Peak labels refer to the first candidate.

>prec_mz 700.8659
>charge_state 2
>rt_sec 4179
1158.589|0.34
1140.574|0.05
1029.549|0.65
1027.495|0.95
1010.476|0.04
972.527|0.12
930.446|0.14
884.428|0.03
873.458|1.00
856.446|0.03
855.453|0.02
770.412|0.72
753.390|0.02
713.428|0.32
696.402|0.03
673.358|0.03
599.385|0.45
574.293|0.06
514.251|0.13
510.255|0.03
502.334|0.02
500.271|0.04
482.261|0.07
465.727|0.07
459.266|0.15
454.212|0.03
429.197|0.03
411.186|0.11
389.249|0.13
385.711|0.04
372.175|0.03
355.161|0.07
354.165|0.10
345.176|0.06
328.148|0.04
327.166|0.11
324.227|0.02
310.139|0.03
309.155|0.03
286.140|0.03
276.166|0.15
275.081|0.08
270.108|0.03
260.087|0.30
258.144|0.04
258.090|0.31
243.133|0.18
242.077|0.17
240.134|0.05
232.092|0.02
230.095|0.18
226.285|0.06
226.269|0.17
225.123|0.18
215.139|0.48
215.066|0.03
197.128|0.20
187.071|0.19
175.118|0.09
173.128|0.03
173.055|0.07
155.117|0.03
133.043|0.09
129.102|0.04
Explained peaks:
175.12: y1
276.17: y2
389.25: y3
502.33: y4
599.39: y5
713.43: y6
873.46: y7
972.53: y8
1029.55: y9
1158.59: y10
243.13: b2
372.18: b3
429.20: b4
696.40: y6-NH3
855.45: y7-H2O
1140.57: y10-H2O
225.12: b2-H2O
354.17: b3-H2O
411.19: b4-H2O
510.26: b5-H2O
215.14: a2
187.07: int. EG
275.08: int. C[+57.0215]N
286.14: int. EGV
324.23: int. PII
133.04: imm. C(cam)
Possible identities:
1. ELEGVC[+57.0215]NPIITR (99%)
Modified residues: carbamidomethylation on C6; Elemental formula: C59H101N17O20S; Theoretical neutral mass: 1399.7129 Da; Mass error: +3.1 ppm; Cleavages seen: 10 of 11; Neutral mass: 1399.717 Da

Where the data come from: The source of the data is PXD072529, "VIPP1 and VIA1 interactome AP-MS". Species listed for the study: Synechocystis sp. PCC 6803 and Chlamydomonas reinhardtii. Sample conditions: extract: co-immunoprecipitation eluate, in-gel trypsin digest. The enzyme used for digestion was trypsin. The fragments were produced by HCD.